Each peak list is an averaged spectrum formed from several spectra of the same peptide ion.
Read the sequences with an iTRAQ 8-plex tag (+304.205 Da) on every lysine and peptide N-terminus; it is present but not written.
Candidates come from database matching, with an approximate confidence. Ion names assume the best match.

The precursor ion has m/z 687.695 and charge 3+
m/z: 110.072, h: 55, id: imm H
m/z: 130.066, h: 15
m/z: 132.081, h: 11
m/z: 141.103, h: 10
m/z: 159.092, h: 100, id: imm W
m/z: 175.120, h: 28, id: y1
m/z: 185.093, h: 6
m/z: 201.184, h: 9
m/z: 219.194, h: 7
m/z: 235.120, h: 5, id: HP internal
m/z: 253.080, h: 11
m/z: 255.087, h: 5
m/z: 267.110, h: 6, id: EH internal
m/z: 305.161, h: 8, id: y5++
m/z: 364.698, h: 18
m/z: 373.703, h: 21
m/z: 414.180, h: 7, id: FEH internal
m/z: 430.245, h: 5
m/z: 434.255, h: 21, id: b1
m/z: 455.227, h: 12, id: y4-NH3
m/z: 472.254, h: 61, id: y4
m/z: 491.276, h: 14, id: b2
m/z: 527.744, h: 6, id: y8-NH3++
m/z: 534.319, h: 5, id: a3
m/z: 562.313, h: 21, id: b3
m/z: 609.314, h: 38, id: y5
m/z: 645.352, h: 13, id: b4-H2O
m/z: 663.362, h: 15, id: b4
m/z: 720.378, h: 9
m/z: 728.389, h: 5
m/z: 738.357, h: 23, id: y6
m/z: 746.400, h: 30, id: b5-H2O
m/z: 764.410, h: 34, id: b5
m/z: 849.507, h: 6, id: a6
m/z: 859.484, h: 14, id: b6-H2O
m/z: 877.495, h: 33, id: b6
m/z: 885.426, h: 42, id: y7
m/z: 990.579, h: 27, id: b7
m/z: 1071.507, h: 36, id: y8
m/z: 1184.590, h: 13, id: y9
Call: EGATTLLWFEHPAER
How sure: 99%
Modifications: only the fixed ones
Formula: C87[13C]7H141N24[15N]O27
Theoretical neutral mass: 2060.0634 Da
From protein: tRNA-modifying protein YgfZ (ygfZ, P0ADE8)
Position in protein: 146-160
Protein's organism: Escherichia coli

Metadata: Sampled organism(s): Escherichia coli. The method of fragmentation was HCD.